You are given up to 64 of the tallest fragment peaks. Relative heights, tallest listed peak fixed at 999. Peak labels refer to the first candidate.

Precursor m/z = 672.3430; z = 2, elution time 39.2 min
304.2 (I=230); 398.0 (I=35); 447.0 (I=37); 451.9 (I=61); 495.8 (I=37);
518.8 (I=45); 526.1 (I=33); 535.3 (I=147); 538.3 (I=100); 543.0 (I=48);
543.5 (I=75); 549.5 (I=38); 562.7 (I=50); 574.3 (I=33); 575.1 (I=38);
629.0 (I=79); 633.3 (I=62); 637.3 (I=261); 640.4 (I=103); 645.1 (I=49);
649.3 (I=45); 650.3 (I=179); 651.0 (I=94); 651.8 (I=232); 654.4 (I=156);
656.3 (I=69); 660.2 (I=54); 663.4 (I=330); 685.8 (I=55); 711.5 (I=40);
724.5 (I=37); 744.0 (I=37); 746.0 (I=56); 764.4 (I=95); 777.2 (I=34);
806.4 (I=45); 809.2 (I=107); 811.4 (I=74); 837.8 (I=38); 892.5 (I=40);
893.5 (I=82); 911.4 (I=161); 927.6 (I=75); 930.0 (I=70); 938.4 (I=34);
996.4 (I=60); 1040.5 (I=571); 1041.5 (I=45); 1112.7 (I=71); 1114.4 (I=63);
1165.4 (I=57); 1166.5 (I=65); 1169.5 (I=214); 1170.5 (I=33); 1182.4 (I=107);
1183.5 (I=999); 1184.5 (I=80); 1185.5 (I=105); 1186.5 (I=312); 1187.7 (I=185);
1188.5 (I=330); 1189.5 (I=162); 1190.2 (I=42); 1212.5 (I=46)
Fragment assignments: 304.2 (y2); 938.4 (y7); 535.3 (b2); 764.4 (b4); 911.4 (b5); 1040.5 (b6); 1169.5 (b7); 893.5 (b5-H2O); 1041.5 (b6 13C); 1170.5 (b7 13C)
Possible peptides:
  [TMTpro]-TEQTFEER	99%
Elemental formula: C51[13C]7H91N13[15N]2O21
Calculated monoisotopic mass: 1342.6689 Da
Bond coverage: 6 of 7
Species: Mus musculus
Order not shown by the fragments: Q3-T4

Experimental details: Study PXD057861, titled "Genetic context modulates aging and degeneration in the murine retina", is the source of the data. Species of origin: Mus musculus. The sample: material: retina; mixed conditions: nine mouse strains at 4, 12 and 18 months, both sexes, plus pooled carrier channel. Digestion: trypsin. The spectra come from Orbitrap Eclipse, and fragmentation was by CID. Low-resolution MS/MS; allow 0.5 m/z on fragment masses.